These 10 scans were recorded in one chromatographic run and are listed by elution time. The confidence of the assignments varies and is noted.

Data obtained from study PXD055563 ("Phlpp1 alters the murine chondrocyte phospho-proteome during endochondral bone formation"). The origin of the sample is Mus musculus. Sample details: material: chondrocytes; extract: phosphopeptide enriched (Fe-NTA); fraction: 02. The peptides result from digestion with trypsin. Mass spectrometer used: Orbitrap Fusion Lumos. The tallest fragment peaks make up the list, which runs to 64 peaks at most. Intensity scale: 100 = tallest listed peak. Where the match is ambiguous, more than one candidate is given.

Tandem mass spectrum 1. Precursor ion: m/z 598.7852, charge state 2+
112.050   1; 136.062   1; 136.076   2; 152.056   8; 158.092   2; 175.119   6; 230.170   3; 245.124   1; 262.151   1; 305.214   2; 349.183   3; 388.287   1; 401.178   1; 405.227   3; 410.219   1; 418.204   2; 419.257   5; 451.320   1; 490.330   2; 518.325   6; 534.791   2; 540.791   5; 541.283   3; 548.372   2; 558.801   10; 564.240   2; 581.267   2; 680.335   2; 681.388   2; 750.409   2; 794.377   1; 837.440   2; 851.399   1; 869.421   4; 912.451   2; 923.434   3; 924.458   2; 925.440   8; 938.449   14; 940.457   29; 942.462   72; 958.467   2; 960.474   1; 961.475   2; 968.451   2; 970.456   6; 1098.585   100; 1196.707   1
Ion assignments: 175.119 y1, 262.151 y2, 349.183 y3, 419.257 b1, 518.325 b2, 681.388 b3, 158.092 y1-NH3, 245.124 y2-NH3, 418.204 y4-H3PO4, 581.267 y5-H3PO4, 680.335 y6-H3PO4, 750.409 b4-H3PO4, 837.440 b5-H3PO4, 490.330 a2, 136.076 Imm-Y, 305.214 whole tag
Proposed peptides:
  [TMTpro]-NVYS[Phospho]SSR [0.90]
Chemical formula: C41[13C]7H79N12[15N]2O19P
Organism: Mus musculus

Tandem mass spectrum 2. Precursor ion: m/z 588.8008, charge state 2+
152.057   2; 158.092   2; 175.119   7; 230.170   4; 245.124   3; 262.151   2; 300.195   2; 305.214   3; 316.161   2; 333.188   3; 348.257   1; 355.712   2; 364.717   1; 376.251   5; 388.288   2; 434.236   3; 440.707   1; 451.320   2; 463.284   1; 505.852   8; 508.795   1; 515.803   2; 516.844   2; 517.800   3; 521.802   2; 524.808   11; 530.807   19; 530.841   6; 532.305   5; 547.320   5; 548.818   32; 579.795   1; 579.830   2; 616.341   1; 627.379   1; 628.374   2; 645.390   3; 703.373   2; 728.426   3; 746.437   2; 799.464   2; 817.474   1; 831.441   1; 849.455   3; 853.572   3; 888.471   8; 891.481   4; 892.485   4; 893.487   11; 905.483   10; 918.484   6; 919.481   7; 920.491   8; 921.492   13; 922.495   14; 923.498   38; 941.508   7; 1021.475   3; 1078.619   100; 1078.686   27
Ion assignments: 175.119 y1, 262.151 y2, 333.188 y3, 434.236 y4, 547.320 y5, 376.251 b1, 463.284 b2, 158.092 y1-NH3, 245.124 y2-NH3, 316.161 y3-NH3, 616.341 y6-H3PO4, 703.373 y7-H3PO4, 532.305 b3-H3PO4, 645.390 b4-H3PO4, 746.437 b5-H3PO4, 817.474 b6-H3PO4, 348.257 a1, 579.795 p-H2O++, 305.214 whole tag
Proposed peptides:
  [TMTpro]-ASS[Phospho]LTASR [0.90]
Chemical formula: C39[13C]7H83N12[15N]2O19P
Organism: Mus musculus

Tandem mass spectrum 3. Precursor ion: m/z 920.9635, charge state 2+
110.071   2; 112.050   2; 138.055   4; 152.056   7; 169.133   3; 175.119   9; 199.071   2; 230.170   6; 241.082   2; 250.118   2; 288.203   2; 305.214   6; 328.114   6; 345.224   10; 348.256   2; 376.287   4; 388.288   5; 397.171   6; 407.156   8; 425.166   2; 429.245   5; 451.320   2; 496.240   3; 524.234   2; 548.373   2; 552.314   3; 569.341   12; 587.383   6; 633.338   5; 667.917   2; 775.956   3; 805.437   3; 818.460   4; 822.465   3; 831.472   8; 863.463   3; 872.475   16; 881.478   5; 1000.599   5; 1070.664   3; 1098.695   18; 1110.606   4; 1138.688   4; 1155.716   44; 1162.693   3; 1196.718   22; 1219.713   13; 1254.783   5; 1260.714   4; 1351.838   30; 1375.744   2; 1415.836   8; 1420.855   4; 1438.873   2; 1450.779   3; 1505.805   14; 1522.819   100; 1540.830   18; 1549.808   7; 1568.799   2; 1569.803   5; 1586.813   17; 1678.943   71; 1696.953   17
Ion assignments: 175.119 y1, 288.203 y2, 633.338 y5, 1162.693 y7, 1219.713 y8, 1415.836 y10, 569.341 y5-CH4SO, 1098.695 y7-CH4SO, 1155.716 y8-CH4SO, 1254.783 y9-CH4SO, 1351.838 y10-CH4SO, 1438.873 y11-CH4SO, 241.082 b2-H3PO4, 328.114 b3-H3PO4, 425.166 b4-H3PO4, 524.234 b5-H3PO4, 1110.606 b8-H3PO4, 305.214 whole tag
Proposed peptides:
  [Acetyl]-S[Phospho]ESPVGPK[TMTpro]PTM[Oxidation]LR [0.45]
  [Acetyl]-SES[Phospho]PVGPK[TMTpro]PTM[Oxidation]LR [0.45]
Organism: Mus musculus

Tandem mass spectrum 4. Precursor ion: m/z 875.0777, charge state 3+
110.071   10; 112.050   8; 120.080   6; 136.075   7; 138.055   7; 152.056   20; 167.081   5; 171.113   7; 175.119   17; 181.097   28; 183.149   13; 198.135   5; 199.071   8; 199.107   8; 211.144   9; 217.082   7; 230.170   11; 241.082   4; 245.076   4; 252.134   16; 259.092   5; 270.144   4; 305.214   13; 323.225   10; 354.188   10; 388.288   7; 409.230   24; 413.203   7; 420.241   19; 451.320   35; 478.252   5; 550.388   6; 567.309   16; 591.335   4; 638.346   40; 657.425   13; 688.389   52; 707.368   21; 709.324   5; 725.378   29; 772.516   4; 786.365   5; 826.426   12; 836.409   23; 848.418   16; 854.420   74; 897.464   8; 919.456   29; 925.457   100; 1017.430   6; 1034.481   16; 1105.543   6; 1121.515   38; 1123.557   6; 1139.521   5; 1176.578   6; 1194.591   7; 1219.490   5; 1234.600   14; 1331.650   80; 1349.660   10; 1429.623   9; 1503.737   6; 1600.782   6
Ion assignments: 175.119 y1, 409.230 y3, 786.365 y6, 1017.430 y8, 1219.490 y10, 1429.623 y12, 420.241 b1, 567.309 b2, 638.346 b3, 725.378 b4, 854.420 b5, 925.457 b6, 1123.557 b8, 1194.591 b9, 478.252 y4-H3PO4, 591.335 y5-H3PO4, 688.389 y6-H3PO4, 848.418 y7-H3PO4, 919.456 y8-H3PO4, 1034.481 y9-H3PO4, 1121.515 y10-H3PO4, 1234.600 y11-H3PO4, 1331.650 y12-H3PO4, 1503.737 y14-H3PO4, 1600.782 y15-H3PO4, 707.368 b4-H2O, 836.409 b5-H2O, 1105.543 b8-H2O, 1176.578 b9-H2O, 826.426 a5, 897.464 a6, 171.113 int(PT-CO), 181.097 int(PT-H2O), 183.149 int(PL-CO), 199.071 int(SE-H2O), 199.107 int(PT), 211.144 int(PL), 217.082 int(SE), 252.134 int(APT-H2O), 270.144 int(APT), 413.203 int(PLSD), 110.071 Imm-H, 120.080 Imm-F, 305.214 whole tag
Proposed peptides:
  [TMTpro]-DFASEAPTAPLSDAC[Carbamidomethyl]PLS[Phospho]PHR [0.99]
Chemical formula: C104[13C]7H173N28[15N]2O39PS

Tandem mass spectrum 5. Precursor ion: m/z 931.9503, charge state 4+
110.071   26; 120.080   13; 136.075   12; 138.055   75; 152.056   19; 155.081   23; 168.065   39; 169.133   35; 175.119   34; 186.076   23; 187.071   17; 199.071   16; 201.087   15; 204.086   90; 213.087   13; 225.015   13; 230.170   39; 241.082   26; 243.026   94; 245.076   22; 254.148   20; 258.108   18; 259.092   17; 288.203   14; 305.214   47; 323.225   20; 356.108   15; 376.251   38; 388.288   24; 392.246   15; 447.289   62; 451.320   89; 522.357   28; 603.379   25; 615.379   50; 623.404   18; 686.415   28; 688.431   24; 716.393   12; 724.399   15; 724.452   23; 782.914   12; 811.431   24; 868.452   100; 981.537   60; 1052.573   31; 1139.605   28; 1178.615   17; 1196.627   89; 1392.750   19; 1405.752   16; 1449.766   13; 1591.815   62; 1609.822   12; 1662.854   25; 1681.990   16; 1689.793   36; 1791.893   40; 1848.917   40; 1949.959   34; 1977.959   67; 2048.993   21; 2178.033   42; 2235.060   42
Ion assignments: 175.119 y1, 724.399 y6, 811.431 y7, 868.452 y8, 981.537 y9, 1052.573 y10, 1139.605 y11, 1196.627 y12, 1392.750 y14, 1449.766 y15, 392.246 b1, 1689.793 b13, 1178.615 y12-H2O, 1405.752 b11-H3PO4, 1591.815 b13-H3PO4, 1662.854 b14-H3PO4, 1791.893 b15-H3PO4, 1848.917 b16-H3PO4, 1977.959 b17-H3PO4, 2048.993 b18-H3PO4, 2178.033 b19-H3PO4, 2235.060 b20-H3PO4, 155.081 int(PG), 187.071 int(EG), 201.087 int(AE), 254.148 int(GPV), 258.108 int(AEG), 110.071 Imm-H, 136.075 Imm-Y, 305.214 whole tag
Proposed peptides:
  [TMTpro]-SHS[Phospho]LSRPGPAEGEAEGEAEGPVGSALGSYATLTR [0.75]
  [TMTpro]-SHSLS[Phospho]RPGPAEGEAEGEAEGPVGSALGSYATLTR [0.20]
Organism: Mus musculus

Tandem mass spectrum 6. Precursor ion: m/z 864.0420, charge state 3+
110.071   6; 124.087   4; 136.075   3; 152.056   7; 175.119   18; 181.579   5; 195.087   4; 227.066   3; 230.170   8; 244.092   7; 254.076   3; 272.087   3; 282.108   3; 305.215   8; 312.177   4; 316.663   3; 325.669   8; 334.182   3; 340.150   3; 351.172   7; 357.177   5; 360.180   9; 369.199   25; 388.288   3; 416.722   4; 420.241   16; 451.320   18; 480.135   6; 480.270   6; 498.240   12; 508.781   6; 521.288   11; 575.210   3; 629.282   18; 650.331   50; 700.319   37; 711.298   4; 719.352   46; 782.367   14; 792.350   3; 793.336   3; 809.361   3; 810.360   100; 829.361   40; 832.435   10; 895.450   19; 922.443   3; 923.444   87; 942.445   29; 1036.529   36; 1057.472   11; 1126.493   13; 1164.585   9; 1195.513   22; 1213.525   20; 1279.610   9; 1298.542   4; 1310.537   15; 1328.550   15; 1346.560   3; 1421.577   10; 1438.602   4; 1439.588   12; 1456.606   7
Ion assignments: 175.119 y1, 312.177 y2, 369.199 y3, 498.240 y4, 629.282 y5, 700.319 y6, 829.361 y7, 942.445 y8, 1057.472 y9, 420.241 b1, 521.288 b2, 650.331 b3, 810.360 b4, 923.444 b5, 1036.529 b6, 1164.585 b7, 1279.610 b8, 1126.493 y10-H3PO4, 1213.525 y11-H3PO4, 1328.550 y12-H3PO4, 1456.606 y13-H3PO4, 792.350 b4-H2O, 782.367 a4, 895.450 a5, 195.087 int(GH), 244.092 int(QD), 357.177 int(LQD), 110.071 Imm-H, 305.215 whole tag
Proposed peptides:
  [TMTpro]-DTEC[Carbamidomethyl]LLQDSS[Phospho]DIEAMEGHR [0.85]
  [TMTpro]-DTEC[Carbamidomethyl]LLQDS[Phospho]SDIEAMEGHR [0.15]
Chemical formula: C95[13C]7H166N27[15N]2O43PS2
Organism: Mus musculus

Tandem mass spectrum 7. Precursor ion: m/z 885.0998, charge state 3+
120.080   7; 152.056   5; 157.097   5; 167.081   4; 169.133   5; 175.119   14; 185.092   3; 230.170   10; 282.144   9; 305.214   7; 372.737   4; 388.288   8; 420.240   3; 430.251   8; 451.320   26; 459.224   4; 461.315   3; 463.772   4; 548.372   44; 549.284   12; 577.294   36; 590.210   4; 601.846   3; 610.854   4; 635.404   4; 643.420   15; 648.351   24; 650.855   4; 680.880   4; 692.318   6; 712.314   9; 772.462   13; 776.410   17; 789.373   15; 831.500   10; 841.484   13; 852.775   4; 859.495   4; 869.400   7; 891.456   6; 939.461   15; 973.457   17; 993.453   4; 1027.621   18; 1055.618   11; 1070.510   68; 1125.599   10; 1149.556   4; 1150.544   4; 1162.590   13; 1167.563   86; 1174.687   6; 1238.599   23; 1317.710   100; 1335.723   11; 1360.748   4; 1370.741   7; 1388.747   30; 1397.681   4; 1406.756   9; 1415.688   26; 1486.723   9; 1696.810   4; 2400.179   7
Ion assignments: 175.119 y1, 577.294 y5, 692.318 y6, 789.373 y7, 973.457 y9, 1070.510 y10, 1167.563 y11, 1238.599 y12, 1696.810 y16, 461.315 b1, 1415.688 b9, 1486.723 b10, 869.400 y8-NH3, 1149.556 y11-H2O, 1150.544 y11-NH3, 643.420 b3-H3PO4, 772.462 b4-H3PO4, 859.495 b5-H3PO4, 939.461 b5-H2O, 430.251 b5-H3PO4++, 1055.618 b7-H3PO4, 601.846 b8-H3PO4++, 1317.710 b9-H3PO4, 1397.681 b9-H2O, 1388.747 b10-H3PO4, 157.097 int(SP-CO), 167.081 int(SP-H2O), 185.092 int(SP), 282.144 int(PPS), 459.224 int(PVFD), 120.080 Imm-F, 305.214 whole tag
Proposed peptides:
  [TMTpro]-RLS[Phospho]ESPVFDAPPSPPDSLSDR [0.80]
  [TMTpro]-RLSES[Phospho]PVFDAPPSPPDSLSDR [0.15]
Organism: Mus musculus

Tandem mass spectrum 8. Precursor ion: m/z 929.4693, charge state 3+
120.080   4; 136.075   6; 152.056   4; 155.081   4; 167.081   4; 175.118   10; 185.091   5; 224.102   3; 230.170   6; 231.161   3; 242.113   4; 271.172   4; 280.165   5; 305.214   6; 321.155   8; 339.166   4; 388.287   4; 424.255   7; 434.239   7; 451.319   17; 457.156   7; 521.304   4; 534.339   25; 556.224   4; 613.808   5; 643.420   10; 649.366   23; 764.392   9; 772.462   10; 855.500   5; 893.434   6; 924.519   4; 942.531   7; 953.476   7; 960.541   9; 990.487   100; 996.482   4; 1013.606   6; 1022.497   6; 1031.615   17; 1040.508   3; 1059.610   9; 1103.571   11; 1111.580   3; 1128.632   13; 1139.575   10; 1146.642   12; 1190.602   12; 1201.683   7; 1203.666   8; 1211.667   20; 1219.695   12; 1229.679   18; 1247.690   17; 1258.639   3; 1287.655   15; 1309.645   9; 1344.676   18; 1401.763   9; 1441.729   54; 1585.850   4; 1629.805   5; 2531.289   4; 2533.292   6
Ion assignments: 175.118 y1, 534.339 y4, 649.366 y5, 764.392 y6, 893.434 y7, 990.487 y8, 1103.571 y9, 1190.602 y10, 1287.655 y11, 1344.676 y12, 1441.729 y13, 1629.805 y15, 231.161 b1++, 271.172 y2-NH3, 643.420 b3-H3PO4, 772.462 b4-H3PO4, 953.476 b5-H2O, 960.541 b6-H3PO4, 1040.508 b6-H2O, 1059.610 b7-H3PO4, 1139.575 b7-H2O, 1146.642 b8-H3PO4, 613.808 b8-H2O++, 1247.690 b9-H3PO4, 1401.763 b11-H3PO4, 1585.850 b13-H3PO4, 155.081 int(PG), 167.081 int(PS-H2O), 185.091 int(PS), 224.102 int(GPS-H2O), 242.113 int(GPS), 339.166 int(PGPS), 457.156 int(PEDD), 556.224 int(PEDDV), 120.080 Imm-F, 305.214 whole tag
Proposed peptides:
  [TMTpro]-RIS[Phospho]ETSVSTPGPSLPEDDVFLR [0.95]
Chemical formula: C112[13C]7H194N29[15N]2O43P
Organism: Mus musculus

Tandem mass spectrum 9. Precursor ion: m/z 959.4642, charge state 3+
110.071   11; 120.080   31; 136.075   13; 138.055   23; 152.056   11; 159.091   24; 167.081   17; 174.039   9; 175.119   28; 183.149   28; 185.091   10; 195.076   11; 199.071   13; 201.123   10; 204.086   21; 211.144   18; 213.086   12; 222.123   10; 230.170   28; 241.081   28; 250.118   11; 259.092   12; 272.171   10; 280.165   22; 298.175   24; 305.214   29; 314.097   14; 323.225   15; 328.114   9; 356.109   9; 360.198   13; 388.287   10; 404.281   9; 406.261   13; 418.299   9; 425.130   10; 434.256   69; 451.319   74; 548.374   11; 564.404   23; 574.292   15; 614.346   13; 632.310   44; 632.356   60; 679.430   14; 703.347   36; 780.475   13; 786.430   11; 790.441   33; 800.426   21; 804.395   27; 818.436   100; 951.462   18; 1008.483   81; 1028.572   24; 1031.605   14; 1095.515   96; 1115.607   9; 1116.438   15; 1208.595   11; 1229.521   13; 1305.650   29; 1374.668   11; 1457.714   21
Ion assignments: 175.119 y1, 360.198 y4, 632.310 y8, 703.347 y9, 804.395 y10, 951.462 y11, 1008.483 y12, 1095.515 y13, 1208.595 y14, 1305.650 y15, 434.256 b1, 632.356 b3, 818.436 b4, 1028.572 b6, 1115.607 b7, 1374.668 y16-H3PO4, 614.346 b3-H2O, 800.426 b4-H2O, 406.261 a1, 790.441 a4, 183.149 int(PI-CO), 201.123 int(IS), 211.144 int(PI), 280.165 int(PIS-H2O), 298.175 int(PIS), 120.080 Imm-F, 159.091 Imm-W, 305.214 whole tag
Proposed peptides:
  [TMTpro]-EPTWPISSTTS[Phospho]PLSGFTAGGSAGAGR [0.70]
  [TMTpro]-EPTWPISS[Phospho]TTSPLSGFTAGGSAGAGR [0.15]
  [TMTpro]-EPTWPISST[Phospho]TSPLSGFTAGGSAGAGR [0.05]
Organism: Mus musculus

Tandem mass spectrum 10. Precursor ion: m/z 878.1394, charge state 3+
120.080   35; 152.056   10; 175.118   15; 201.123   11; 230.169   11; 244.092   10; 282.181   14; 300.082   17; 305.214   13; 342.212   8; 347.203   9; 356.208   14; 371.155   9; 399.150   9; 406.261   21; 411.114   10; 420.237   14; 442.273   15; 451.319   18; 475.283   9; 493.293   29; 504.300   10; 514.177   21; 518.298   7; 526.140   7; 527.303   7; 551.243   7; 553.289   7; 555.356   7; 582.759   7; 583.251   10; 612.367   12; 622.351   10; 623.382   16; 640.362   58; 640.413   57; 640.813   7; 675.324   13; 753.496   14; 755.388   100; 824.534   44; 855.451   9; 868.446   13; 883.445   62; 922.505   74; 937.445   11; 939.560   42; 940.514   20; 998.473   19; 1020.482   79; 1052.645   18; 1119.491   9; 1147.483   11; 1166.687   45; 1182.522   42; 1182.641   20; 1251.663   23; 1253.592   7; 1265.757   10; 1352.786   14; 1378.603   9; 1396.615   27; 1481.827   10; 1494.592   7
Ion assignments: 175.118 y1, 640.413 y6, 753.496 y7, 824.534 y8, 939.560 y9, 1052.645 y10, 1166.687 y11, 1265.757 y12, 1352.786 y13, 1481.827 y14, 442.273 b1, 555.356 b2, 937.445 b6, 640.813 b9++, 342.212 y3-NH3, 623.382 y6-NH3, 356.208 b4-H3PO4++, 420.237 b6-H3PO4++, 940.514 b7-H3PO4, 1020.482 b7-H2O, 527.303 b8-H3PO4++, 1182.641 b9-H3PO4, 675.324 b10-H2O++, 282.181 int(AIP), 305.214 whole tag
Proposed peptides:
  [TMTpro]-HLSS[Phospho]AGTIESVNLDAIPLAIAR [0.50]
  [TMTpro]-HLS[Phospho]SAGTIESVNLDAIPLAIAR [0.50]
Organism: Mus musculus